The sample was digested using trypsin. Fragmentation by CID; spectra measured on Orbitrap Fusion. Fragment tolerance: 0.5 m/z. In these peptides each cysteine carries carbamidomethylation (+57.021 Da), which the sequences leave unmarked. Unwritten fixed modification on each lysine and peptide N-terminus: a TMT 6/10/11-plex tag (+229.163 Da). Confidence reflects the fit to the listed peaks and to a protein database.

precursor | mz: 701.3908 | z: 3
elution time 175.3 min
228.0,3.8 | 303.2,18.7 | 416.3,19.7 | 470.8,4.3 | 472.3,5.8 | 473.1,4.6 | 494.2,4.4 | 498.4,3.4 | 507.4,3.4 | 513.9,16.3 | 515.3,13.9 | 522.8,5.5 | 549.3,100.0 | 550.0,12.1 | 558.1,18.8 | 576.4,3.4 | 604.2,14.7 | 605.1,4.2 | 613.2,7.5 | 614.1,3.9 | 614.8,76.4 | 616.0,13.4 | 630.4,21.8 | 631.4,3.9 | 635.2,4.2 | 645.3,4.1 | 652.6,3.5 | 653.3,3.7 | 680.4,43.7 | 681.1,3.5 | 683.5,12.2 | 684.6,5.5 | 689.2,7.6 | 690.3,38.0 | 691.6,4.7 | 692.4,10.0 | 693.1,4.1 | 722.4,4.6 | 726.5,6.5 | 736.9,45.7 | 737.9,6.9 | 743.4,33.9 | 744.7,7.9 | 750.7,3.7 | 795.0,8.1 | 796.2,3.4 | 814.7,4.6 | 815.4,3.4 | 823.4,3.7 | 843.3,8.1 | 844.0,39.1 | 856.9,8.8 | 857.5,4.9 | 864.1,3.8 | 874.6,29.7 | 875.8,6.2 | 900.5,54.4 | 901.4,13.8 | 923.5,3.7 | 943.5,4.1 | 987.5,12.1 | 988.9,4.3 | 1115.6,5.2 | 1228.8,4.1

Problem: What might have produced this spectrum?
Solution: NM(+15.99)IPELTALMIDVLQR
Chance of being right: 0.99
Not ruled out: n/a

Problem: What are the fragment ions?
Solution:
y2: 303.2
y3: 416.3
y4-NH3: 498.4
y4: 515.3
b8-H2O^2+: 549.3
b8^2+: 558.1
a3: 576.4
b9^2+: 614.8
y5: 630.4
y5 M+1: 631.4
b10^2+: 680.4
y12-H2O^2+: 692.4
y6-NH3: 726.5
b11^2+: 736.9
y6: 743.4
b13^2+: 844.0
y7-NH3: 857.5
y7: 874.6
y7 M+1: 875.8
b14^2+: 900.5
b6: 943.5
y8: 987.5
b8: 1115.6
b9: 1228.8

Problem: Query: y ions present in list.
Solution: y2, y3, y4, y5, y6, y7 and y8.

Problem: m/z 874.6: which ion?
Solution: That peak, m/z 874.6, is y7: the last 7 residues (MIDVLQR), charge 1+.